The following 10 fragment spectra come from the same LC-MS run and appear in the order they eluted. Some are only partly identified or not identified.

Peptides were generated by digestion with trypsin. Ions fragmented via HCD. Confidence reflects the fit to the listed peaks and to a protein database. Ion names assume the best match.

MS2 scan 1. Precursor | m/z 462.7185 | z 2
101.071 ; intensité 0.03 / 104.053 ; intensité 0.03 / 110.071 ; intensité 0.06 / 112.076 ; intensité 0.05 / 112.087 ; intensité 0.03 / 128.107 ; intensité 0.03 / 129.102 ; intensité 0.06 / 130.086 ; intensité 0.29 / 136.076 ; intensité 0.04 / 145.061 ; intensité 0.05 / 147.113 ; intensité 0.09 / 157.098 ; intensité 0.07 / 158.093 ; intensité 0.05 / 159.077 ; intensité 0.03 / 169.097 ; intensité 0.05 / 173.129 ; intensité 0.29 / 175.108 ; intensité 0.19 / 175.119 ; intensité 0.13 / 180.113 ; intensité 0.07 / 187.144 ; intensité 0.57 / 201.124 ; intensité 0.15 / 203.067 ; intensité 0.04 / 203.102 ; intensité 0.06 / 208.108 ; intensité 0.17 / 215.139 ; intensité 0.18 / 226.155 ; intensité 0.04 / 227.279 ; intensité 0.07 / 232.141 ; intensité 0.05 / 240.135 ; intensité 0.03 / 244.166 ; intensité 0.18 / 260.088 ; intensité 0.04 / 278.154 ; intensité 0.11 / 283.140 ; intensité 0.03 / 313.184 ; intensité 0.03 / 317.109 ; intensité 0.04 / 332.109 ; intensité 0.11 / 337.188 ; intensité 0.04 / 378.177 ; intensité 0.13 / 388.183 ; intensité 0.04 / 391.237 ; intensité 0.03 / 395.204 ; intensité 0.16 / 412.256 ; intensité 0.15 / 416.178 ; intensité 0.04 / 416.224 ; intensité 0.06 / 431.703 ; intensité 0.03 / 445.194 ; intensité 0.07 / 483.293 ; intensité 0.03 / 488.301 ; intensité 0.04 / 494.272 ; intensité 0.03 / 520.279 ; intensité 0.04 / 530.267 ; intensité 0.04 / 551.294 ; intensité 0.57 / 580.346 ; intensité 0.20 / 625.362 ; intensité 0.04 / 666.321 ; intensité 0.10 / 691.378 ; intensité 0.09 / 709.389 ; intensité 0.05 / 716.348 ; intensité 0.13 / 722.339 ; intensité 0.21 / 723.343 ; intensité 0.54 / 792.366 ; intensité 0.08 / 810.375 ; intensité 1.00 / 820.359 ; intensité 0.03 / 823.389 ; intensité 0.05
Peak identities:
147.113,y1
278.154,y2
391.237,y3
520.279,y4
722.339,y6
823.389,y7
203.102,b2
129.102,y1-H2O
130.086,y1-NH3
175.108,a2
104.053,Imm-M
Leading candidate: TTSDELMK
Probability correct: 0.85
Could also be: none of these [0.15]
Precursor mass error: -4.9 ppm; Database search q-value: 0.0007; Termini: one end was not made by the enzyme

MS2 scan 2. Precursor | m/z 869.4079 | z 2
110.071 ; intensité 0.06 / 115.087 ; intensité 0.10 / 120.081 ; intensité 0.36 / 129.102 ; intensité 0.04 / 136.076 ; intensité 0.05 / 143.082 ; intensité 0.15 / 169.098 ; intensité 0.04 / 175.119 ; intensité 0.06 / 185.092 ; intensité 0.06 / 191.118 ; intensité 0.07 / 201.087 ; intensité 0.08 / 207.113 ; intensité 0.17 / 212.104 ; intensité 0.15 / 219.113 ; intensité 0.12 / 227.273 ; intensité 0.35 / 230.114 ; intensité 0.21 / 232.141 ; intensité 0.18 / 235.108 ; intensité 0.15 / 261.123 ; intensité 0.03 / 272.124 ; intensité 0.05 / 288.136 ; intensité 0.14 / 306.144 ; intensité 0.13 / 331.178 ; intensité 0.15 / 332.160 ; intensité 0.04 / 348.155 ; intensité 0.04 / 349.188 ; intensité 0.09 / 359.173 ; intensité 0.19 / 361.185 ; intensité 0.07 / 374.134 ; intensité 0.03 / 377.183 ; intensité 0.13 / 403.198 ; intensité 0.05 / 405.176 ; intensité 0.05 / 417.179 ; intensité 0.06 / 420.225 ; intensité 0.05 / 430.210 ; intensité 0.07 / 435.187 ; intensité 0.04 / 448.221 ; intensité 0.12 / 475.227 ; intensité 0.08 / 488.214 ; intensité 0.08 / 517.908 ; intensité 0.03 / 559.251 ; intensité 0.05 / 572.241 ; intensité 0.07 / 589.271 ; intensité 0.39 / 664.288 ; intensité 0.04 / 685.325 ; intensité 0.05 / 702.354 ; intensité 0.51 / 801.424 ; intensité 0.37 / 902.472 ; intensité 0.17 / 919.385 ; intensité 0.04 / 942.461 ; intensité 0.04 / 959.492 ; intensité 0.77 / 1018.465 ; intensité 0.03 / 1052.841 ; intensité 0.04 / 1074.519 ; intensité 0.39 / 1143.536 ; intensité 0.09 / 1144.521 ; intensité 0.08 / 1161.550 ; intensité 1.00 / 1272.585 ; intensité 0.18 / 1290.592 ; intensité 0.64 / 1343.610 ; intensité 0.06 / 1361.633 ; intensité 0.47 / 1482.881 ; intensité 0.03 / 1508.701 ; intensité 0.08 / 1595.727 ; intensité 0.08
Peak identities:
175.119,y1
232.141,y2
361.185,y3
475.227,y4
589.271,y5
702.354,y6
801.424,y7
902.472,y8
959.492,y9
1074.519,y10
1161.550,y11
1290.592,y12
1361.633,y13
1508.701,y14
1595.727,y15
143.082,b2
230.114,b3
377.183,b4
448.221,b5
572.241,y5-NH3
685.325,y6-NH3
942.461,y9-NH3
1143.536,y11-H2O
1144.521,y11-NH3
1272.585,y12-H2O
1343.610,y13-H2O
212.104,b3-H2O
359.173,b4-H2O
430.210,b5-H2O
559.251,b6-H2O
919.385,b10-H2O
115.087,a2
349.188,a4
420.225,a5
191.118,internal FA-CO
201.087,internal AE
207.113,internal SF-CO
219.113,internal FA
235.108,internal SF
288.136,internal ASF-H2O
306.144,internal ASF
348.155,internal FAE
435.187,internal SFAE
120.081,Imm-F
Leading candidate: AASFAESDGTVINNEGR
Probability correct: 0.99
Precursor mass error: +2.7 ppm; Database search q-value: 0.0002; Termini: one end was not made by the enzyme

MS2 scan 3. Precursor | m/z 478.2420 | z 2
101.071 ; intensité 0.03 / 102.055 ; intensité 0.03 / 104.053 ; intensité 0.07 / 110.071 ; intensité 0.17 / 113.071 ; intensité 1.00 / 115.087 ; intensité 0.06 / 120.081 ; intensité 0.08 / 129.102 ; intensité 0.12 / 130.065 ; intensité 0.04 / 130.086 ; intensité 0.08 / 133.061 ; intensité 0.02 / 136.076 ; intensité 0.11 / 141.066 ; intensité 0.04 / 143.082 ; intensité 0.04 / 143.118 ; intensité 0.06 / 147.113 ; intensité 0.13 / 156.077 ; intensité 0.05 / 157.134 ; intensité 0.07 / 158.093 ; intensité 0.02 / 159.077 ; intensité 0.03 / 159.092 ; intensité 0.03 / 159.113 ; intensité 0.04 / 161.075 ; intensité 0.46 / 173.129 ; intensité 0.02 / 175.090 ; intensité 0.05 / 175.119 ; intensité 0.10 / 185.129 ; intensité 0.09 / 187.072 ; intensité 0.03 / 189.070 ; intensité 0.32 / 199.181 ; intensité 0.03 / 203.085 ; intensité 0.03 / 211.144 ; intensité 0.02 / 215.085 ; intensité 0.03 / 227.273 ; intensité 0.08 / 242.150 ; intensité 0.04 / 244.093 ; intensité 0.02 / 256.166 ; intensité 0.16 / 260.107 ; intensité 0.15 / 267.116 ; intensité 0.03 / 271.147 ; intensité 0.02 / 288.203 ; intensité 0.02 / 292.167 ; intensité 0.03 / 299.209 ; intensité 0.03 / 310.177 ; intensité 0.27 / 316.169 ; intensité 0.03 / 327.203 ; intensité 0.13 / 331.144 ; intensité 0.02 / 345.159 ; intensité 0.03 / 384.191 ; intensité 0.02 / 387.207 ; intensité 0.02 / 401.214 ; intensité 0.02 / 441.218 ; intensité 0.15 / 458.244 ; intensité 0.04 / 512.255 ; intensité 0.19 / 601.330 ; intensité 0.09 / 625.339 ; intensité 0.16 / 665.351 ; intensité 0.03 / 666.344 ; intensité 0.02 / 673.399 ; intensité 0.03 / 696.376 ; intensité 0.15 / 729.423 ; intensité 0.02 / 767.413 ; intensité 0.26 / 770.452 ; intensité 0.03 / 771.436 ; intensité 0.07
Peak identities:
147.113,y1
310.177,y2
441.218,y3
512.255,y4
625.339,y5
696.376,y6
767.413,y7
189.070,b2
260.107,b3
331.144,b4
129.102,y1-H2O
130.086,y1-NH3
292.167,y2-H2O
161.075,a2
115.087,internal AA-CO
143.082,internal AA
157.134,internal AI-CO
175.090,internal MA-CO
185.129,internal AI
203.085,internal MA
256.166,internal AAI
316.169,internal IAM
327.203,internal AAIA
387.207,internal MAAI
104.053,Imm-M
136.076,Imm-Y
Leading candidate: GMAAIAMYK
Probability correct: 0.99
Precursor mass error: +2.9 ppm; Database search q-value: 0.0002; Termini: one end was not made by the enzyme

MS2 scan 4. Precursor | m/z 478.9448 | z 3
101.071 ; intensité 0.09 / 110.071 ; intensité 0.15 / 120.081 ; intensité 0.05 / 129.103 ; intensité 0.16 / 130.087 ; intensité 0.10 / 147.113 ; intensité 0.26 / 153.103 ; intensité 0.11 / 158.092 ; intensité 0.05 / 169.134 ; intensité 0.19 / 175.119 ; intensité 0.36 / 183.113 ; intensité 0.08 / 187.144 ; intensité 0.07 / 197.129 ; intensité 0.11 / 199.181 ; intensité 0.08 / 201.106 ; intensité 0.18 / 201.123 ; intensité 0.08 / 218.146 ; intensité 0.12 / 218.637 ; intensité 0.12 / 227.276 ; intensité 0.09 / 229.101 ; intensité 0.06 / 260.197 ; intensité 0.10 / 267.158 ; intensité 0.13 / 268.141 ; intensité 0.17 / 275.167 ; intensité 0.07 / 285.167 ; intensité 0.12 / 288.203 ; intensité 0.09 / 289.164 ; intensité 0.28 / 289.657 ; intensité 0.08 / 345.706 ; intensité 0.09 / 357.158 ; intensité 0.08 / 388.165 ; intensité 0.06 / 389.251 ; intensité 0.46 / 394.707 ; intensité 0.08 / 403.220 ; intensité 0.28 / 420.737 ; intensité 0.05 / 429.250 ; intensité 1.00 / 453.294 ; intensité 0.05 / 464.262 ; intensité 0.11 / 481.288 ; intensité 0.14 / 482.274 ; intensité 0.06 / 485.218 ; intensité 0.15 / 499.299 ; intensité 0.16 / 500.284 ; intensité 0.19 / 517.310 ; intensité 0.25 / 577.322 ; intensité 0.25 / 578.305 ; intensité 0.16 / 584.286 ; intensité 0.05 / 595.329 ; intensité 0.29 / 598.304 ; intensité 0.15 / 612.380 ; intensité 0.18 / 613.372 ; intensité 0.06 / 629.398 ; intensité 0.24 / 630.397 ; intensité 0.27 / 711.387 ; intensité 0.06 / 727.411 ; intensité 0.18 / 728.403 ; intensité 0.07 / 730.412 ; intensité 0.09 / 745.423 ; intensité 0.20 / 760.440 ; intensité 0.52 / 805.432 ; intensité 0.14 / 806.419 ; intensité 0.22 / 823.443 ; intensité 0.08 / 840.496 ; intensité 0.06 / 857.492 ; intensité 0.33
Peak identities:
175.119,y1
288.203,y2
389.251,y3
517.310,y4
630.397,y5
727.411,y6
840.496,y7
285.167,b2
481.288,b4
595.329,b5
805.432,b7
403.220,b7++
158.092,y1-NH3
499.299,y4-H2O
500.284,y4-NH3
612.380,y5-H2O
613.372,y5-NH3
267.158,b2-H2O
268.141,b2-NH3
464.262,b4-NH3
577.322,b5-H2O
578.305,b5-NH3
289.164,b5-H2O++
289.657,b5-NH3++
345.706,b6-H2O++
394.707,b7-NH3++
101.071,a1
453.294,a4
169.134,internal PV-CO
197.129,internal PV
Leading candidate: QRPVNLD[-18.0106]LQTIR
Probability correct: 0.65
Could also be: none of these [0.35]

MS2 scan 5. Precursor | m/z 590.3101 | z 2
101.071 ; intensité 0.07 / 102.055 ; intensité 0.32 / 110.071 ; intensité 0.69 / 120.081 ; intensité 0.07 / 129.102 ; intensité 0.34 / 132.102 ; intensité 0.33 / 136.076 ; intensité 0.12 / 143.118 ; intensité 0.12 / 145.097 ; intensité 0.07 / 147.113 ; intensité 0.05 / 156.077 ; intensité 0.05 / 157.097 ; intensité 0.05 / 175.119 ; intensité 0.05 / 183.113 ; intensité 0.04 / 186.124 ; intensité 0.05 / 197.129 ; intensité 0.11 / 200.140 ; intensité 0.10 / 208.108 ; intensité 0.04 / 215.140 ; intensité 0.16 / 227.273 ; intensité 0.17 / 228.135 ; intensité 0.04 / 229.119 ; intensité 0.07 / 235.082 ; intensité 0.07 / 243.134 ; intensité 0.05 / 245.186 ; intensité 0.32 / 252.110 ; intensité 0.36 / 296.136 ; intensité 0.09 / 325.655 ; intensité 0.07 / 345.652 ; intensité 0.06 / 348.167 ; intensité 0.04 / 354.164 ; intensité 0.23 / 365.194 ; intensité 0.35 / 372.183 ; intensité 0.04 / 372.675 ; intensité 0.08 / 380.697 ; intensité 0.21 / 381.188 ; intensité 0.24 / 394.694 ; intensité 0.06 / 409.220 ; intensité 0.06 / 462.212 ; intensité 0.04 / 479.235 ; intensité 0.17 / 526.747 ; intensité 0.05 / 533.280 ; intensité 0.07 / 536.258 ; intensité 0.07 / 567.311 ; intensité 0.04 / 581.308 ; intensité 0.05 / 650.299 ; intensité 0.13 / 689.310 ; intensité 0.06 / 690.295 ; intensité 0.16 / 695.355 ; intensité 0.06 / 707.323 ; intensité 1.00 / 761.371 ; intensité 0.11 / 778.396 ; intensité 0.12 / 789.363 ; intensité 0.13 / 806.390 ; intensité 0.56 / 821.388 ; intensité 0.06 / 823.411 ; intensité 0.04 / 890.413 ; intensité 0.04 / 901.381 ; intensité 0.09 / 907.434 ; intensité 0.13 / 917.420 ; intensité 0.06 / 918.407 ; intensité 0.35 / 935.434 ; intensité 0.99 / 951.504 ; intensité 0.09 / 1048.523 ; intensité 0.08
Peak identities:
132.102,y1
245.186,y2
252.110,b2
365.194,b3
479.235,b4
536.258,b5
650.299,b6
325.655,b6++
707.323,b7
354.164,b7++
806.390,b8
935.434,b9
1048.523,b10
235.082,b2-NH3
348.167,b3-NH3
462.212,b4-NH3
689.310,b7-H2O
690.295,b7-NH3
345.652,b7-NH3++
789.363,b8-NH3
394.694,b8-H2O++
917.420,b9-H2O
918.407,b9-NH3
778.396,a8
907.434,a9
581.308,p-H2O++
129.102,internal GV-CO
157.097,internal GV
200.140,internal LN-CO
215.140,internal EI-CO
228.135,internal LN
229.119,internal VE
243.134,internal EI
102.055,Imm-E
110.071,Imm-H
Leading candidate: NHLNGNGVEII
Probability correct: 0.99
Precursor mass error: +1.1 ppm; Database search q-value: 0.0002; Termini: one end was not made by the enzyme

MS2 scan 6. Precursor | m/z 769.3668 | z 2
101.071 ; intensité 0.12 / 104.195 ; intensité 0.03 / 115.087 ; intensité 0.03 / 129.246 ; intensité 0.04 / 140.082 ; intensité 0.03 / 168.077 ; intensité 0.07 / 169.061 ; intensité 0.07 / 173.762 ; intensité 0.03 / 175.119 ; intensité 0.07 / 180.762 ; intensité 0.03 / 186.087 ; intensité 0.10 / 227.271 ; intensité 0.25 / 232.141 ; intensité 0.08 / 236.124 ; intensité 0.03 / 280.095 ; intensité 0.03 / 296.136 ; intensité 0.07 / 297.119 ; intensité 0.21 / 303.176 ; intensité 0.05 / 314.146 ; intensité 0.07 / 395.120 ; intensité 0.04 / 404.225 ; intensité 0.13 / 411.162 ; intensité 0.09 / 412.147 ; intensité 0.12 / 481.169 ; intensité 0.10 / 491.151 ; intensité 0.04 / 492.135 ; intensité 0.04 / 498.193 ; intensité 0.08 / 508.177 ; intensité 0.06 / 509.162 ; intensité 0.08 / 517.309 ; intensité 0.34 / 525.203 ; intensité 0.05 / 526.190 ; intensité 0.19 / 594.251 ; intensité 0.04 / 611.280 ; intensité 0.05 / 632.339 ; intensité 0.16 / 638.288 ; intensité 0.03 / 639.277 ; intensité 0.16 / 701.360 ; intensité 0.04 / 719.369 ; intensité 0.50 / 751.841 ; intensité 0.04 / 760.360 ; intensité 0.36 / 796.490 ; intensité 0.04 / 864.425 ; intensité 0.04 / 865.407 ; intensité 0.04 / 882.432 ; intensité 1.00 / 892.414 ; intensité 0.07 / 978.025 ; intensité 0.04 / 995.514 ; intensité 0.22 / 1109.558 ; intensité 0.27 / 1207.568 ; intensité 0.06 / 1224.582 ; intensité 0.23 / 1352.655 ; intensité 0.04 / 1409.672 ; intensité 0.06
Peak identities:
175.119,y1
232.141,y2
303.176,y3
404.225,y4
517.309,y5
632.339,y6
719.369,y7
882.432,y8
995.514,y9
1109.558,y10
1224.582,y11
1352.655,y12
1409.672,y13
186.087,b2
314.146,b3
701.360,y7-H2O
864.425,y8-H2O
865.407,y8-NH3
1207.568,y11-NH3
168.077,b2-H2O
169.061,b2-NH3
296.136,b3-H2O
297.119,b3-NH3
411.162,b4-H2O
412.147,b4-NH3
525.203,b5-H2O
526.190,b5-NH3
638.288,b6-H2O
639.277,b6-NH3
101.071,a1
760.360,p-H2O++
Leading candidate: QGQDNIYSDLTAGR
Probability correct: 0.99
Precursor mass error: +1.4 ppm; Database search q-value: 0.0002; Termini: one end was not made by the enzyme

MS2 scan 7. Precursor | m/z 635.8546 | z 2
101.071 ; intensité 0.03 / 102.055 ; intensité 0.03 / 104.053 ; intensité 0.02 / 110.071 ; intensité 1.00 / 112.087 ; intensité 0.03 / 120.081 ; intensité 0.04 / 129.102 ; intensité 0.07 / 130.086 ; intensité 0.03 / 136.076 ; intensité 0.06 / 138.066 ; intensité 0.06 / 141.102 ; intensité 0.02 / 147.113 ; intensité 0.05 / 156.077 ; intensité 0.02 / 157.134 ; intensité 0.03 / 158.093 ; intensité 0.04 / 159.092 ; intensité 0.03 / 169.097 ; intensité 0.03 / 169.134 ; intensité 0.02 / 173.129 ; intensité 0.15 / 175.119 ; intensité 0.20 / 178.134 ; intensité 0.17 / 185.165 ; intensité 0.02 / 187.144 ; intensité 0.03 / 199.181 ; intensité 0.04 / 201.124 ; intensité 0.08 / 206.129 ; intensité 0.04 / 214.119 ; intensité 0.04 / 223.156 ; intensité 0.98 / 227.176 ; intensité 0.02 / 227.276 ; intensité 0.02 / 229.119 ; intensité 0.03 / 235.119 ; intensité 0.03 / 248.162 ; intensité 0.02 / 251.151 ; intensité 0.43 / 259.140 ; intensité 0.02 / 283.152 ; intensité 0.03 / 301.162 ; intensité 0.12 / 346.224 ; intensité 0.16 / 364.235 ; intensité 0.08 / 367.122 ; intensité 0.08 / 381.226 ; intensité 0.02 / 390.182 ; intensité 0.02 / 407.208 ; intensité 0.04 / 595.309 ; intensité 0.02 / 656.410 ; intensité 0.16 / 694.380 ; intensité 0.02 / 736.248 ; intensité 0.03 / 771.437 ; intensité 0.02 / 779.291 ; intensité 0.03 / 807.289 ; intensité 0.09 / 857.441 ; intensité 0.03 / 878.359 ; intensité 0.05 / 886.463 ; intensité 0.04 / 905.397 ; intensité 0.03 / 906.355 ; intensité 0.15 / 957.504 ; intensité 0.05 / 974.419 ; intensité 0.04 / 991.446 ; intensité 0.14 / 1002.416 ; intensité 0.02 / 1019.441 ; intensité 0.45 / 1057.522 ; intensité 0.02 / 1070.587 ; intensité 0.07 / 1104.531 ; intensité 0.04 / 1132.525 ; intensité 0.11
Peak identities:
175.119,y1
656.410,y6
771.437,y7
886.463,y8
957.504,y9
1070.587,y10
201.124,b2
158.093,y1-NH3
173.129,a2
112.087,Imm-R-NH3
Leading candidate: TVLADDPALTVR
Probability correct: 0.90
Precursor mass error: +1.4 ppm; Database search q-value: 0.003; Termini: one end was not made by the enzyme

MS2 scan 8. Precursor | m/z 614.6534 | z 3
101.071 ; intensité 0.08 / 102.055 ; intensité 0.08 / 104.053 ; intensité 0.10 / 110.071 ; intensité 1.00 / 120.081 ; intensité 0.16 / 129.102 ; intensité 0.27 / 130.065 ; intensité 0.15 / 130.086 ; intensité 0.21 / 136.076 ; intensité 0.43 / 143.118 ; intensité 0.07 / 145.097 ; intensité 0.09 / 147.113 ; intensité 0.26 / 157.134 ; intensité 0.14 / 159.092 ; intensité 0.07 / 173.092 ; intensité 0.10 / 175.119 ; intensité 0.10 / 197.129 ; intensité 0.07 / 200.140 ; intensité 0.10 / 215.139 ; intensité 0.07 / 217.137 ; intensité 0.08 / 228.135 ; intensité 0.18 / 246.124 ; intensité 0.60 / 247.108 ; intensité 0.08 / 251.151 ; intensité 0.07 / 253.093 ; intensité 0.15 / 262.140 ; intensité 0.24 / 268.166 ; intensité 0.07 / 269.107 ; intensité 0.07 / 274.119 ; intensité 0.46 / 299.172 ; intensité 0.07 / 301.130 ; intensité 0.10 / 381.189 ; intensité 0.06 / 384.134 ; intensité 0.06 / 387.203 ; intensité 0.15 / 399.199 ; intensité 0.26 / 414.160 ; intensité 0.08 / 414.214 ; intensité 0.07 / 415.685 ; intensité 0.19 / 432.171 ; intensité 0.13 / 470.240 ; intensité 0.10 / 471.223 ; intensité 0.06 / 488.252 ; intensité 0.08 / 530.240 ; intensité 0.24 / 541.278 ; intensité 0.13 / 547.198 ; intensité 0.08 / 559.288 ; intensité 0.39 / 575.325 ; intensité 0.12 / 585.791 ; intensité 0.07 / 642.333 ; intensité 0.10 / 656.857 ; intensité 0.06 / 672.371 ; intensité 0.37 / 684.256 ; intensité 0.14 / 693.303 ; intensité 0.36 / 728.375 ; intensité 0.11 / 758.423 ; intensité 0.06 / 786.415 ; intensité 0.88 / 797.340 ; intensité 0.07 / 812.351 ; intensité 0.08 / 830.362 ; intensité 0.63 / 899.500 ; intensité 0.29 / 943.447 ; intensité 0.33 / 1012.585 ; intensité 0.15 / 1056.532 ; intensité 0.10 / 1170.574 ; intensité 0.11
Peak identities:
147.113,y1
262.140,y2
399.199,y3
530.240,y4
693.303,y5
830.362,y6
415.685,y6++
943.447,y7
1056.532,y8
1170.574,y9
585.791,y9++
642.333,y10++
488.252,b4
559.288,b5
672.371,b6
786.415,b7
899.500,b8
1012.585,b9
575.325,b10++
656.857,b11++
129.102,y1-H2O
130.086,y1-NH3
381.189,y3-H2O
812.351,y6-H2O
274.119,b2-H2O
387.203,b3-H2O
470.240,b4-H2O
471.223,b4-NH3
541.278,b5-H2O
101.071,a1
758.423,a7
197.129,internal IT[-18.0106]
200.140,internal LN-CO
228.135,internal LN
251.151,internal IH
253.093,internal HD
268.166,internal IT[-18.0106]A
269.107,internal MH
299.172,internal ALN
301.130,internal HY
384.134,internal MHD
414.214,internal IHY
432.171,internal HYM
547.198,internal YMHD
104.053,Imm-M
110.071,Imm-H
136.076,Imm-Y
Leading candidate: QYIT[-18.0106]ALNIIHYMHDK
Probability correct: 0.25
Could also be: none of these [0.75]

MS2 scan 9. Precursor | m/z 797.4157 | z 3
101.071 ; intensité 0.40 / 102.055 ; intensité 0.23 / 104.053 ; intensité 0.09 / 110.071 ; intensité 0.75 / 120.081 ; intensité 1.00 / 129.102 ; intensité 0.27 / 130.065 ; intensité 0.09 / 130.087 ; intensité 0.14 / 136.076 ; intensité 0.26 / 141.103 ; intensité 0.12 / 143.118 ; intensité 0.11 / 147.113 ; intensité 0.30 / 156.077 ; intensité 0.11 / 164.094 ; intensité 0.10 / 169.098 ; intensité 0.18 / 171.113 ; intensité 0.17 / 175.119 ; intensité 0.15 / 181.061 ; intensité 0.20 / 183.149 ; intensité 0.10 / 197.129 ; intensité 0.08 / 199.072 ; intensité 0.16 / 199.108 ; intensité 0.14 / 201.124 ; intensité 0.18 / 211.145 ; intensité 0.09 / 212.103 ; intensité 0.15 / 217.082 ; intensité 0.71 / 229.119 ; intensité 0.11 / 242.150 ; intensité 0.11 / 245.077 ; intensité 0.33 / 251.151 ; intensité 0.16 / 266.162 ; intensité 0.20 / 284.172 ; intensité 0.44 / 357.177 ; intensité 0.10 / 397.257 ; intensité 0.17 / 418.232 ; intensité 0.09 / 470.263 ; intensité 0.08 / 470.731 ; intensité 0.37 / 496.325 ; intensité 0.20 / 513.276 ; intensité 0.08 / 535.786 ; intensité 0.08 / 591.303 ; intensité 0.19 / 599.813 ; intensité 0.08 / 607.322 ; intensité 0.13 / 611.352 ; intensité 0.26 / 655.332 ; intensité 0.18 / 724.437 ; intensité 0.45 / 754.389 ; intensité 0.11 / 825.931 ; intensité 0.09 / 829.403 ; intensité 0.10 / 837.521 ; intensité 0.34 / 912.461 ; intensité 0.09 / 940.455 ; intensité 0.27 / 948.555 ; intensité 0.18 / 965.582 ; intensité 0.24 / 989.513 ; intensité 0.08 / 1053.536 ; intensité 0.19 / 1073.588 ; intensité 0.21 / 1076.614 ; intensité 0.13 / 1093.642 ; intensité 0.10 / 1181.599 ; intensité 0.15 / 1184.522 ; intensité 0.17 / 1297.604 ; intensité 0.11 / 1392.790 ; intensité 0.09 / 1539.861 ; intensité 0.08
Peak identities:
147.113,y1
284.172,y2
397.257,y3
496.325,y4
611.352,y5
724.437,y6
837.521,y7
965.582,y8
1093.642,y9
1392.790,y12
1539.861,y13
1073.588,y19++
245.077,b2
1184.522,b11
1297.604,b12
129.102,y1-H2O
130.087,y1-NH3
266.162,y2-H2O
948.555,y8-NH3
1076.614,y9-NH3
217.082,a2
143.118,internal GL-CO
171.113,internal GL
199.108,internal PT
201.124,internal DI-CO
229.119,internal DI
242.150,internal IQ
251.151,internal LH
357.177,internal DIQ
470.263,internal QLLD
607.322,internal PTTGLH
101.071,Imm-Q
102.055,Imm-E
110.071,Imm-H
120.081,Imm-F
Leading candidate: DEPTTGLHFADIQQLLDVLHK
Probability correct: 0.99
Precursor mass error: -1.0 ppm; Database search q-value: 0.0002; Termini: one end was not made by the enzyme

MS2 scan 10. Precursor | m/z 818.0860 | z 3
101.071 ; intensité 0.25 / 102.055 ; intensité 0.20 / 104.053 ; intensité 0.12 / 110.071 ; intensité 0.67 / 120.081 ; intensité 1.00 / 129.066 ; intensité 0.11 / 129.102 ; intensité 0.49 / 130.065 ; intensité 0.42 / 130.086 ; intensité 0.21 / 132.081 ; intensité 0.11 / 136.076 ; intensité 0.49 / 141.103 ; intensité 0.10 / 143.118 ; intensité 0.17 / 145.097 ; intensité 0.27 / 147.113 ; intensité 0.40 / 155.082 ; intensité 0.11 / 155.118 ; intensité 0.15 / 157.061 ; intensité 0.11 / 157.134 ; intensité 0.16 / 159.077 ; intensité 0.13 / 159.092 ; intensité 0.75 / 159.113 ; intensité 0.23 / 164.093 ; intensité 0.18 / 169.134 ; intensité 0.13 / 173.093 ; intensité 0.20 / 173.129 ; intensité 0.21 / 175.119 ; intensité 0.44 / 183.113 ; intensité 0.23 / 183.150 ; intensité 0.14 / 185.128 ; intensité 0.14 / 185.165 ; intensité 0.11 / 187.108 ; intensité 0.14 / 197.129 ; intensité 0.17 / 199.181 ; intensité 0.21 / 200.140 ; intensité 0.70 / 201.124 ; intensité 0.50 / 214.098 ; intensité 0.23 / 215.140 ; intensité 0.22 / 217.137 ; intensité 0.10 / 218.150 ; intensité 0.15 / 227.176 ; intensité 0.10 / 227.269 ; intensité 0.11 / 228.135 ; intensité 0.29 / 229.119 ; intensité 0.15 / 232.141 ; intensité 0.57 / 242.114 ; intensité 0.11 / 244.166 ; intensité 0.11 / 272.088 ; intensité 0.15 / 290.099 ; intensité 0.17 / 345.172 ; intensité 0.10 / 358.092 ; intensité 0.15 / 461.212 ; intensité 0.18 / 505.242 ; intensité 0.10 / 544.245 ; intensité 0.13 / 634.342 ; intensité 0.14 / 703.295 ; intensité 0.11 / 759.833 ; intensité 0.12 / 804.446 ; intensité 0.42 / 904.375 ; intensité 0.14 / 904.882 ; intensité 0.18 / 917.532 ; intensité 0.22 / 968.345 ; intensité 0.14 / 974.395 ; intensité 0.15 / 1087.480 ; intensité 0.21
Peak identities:
147.113,y1
634.342,y6
804.446,y8
917.532,y9
974.395,b8
1087.480,b9
544.245,b9++
129.102,y1-H2O
130.086,y1-NH3
101.071,Imm-Q
102.055,Imm-E
110.071,Imm-H
120.081,Imm-F
136.076,Imm-Y
Leading candidate: TQHYSQDNLFSTLLGLTGVETK
Probability correct: 0.90
Precursor mass error: +3.3 ppm; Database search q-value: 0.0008; Termini: one end was not made by the enzyme